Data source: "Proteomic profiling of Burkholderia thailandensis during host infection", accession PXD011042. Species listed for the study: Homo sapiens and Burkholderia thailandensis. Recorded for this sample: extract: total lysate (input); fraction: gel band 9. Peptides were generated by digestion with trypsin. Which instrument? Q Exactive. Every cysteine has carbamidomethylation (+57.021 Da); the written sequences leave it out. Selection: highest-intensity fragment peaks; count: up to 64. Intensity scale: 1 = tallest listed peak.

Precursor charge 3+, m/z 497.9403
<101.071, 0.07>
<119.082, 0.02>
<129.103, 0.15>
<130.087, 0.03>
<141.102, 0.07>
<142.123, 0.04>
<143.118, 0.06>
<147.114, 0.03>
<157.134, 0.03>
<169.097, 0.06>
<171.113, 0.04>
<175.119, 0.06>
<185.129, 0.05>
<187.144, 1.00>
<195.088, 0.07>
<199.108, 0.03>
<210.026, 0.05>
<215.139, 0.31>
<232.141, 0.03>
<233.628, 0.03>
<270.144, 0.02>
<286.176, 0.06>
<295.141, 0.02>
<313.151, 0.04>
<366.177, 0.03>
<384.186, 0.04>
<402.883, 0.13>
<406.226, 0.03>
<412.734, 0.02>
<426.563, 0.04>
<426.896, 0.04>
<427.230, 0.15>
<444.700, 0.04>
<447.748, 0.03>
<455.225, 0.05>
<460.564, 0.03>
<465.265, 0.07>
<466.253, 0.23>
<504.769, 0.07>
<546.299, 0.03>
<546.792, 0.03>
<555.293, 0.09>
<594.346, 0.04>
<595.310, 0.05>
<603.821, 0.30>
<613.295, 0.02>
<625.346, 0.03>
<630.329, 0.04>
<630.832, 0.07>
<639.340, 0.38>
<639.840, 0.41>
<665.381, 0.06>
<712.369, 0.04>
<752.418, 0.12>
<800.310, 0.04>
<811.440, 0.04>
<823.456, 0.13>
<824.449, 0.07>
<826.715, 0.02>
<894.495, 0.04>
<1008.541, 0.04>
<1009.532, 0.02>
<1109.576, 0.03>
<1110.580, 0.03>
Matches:
1) TIAPTNAASAKPHGR (confidence 99%)
Molecular formula: C63H106N22O20 | Calculated monoisotopic mass: 1490.7954 Da | Precursor error: +2.5 ppm | Intensity explained: 79% | Cleavages seen: 12 of 14 | Protein match: Phosphoenolpyruvate carboxylase (ppc, A0AAW9D4N2) | Location: 11-25 | Protein's organism: Burkholderia thailandensis | Neutral mass: 1490.799 Da | Order not fixed by the main ion series: T1-I2, P12-H13
Peak labels: int. AP-CO at 141.102; int. IA-CO at 157.134; int. AP at 169.097; int. PT-CO at 171.113; y1 at 175.119; int. IA at 185.129; a2 at 187.144; int. HG at 195.088; int. PT at 199.108; b2 at 215.139; y2 at 232.141; y4^2+ at 233.628; int. APT at 270.144; b3 at 286.176; int. PTN-H2O at 295.141; int. PTN at 313.151; int. APTN at 384.186; y12^3+ at 402.883; y13^3+ at 426.563; y13^3+ 13C at 426.896; y9^2+ at 447.748; int. PTNAA at 455.225; y4 at 466.253; y10^2+ at 504.769; y11^2+ at 555.293; y5 at 594.346; y12-NH3^2+ at 595.310; y12^2+ at 603.821; y13-H2O^2+ at 630.329; b13^2+ at 630.832; y13^2+ at 639.340; y13^2+ 13C at 639.840; y6 at 665.381; y7 at 752.418; y8 at 823.456; y9 at 894.495; y10 at 1008.541; b11-NH3 at 1009.532; y11 at 1109.576; y11 13C at 1110.580